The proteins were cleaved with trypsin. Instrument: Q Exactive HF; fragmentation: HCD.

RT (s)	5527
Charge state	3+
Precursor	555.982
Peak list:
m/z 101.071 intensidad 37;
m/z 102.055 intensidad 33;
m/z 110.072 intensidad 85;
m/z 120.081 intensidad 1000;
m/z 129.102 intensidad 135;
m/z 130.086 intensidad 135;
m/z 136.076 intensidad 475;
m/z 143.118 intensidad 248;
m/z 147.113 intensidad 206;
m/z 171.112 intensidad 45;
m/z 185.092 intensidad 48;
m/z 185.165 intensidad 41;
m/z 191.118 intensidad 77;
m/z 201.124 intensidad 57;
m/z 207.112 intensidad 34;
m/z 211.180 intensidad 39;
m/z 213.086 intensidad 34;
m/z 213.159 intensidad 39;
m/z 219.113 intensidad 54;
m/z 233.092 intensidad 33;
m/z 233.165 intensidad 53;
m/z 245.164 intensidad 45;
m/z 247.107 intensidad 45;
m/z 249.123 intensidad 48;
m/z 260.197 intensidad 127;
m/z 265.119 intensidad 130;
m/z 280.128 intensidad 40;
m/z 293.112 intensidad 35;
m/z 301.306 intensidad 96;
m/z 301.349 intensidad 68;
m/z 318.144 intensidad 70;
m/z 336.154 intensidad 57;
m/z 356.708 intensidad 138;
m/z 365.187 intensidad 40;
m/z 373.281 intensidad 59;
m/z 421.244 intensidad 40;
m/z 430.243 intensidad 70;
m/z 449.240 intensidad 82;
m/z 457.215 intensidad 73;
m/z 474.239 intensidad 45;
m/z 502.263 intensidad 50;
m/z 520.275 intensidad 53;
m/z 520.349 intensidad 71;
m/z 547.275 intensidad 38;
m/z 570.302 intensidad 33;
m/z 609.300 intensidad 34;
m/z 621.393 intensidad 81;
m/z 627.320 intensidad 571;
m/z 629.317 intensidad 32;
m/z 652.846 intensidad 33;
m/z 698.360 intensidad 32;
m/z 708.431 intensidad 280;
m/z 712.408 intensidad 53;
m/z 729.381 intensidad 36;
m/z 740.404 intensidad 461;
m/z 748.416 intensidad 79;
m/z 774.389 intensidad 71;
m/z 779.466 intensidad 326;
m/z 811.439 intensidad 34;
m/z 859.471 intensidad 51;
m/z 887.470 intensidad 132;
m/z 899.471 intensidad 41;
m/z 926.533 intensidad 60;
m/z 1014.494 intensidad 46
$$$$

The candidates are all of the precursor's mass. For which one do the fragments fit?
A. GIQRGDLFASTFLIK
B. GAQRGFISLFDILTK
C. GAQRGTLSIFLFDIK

A
b and y ions with a match: 13 for A, 1 for B and 2 for C.

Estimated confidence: 0.99
Interpreted peaks:
120.081  F immonium
627.320  b6
740.404  b7
779.466  y7
708.431  y6
143.118  a2
147.113  y1
130.086  y1-NH3
129.102  y1-H2O
887.470  b8
260.197  y2
449.240  int STFL
621.393  y5
748.416  y13 2+
191.118  int FA-CO
457.215  int QRGD
520.349  y4
318.144  int STF-H2O
926.533  y8
373.281  y3
336.154  int STF
219.113  int FA
712.408  a7
249.123  int TF
171.112  b2
101.071  Q immonium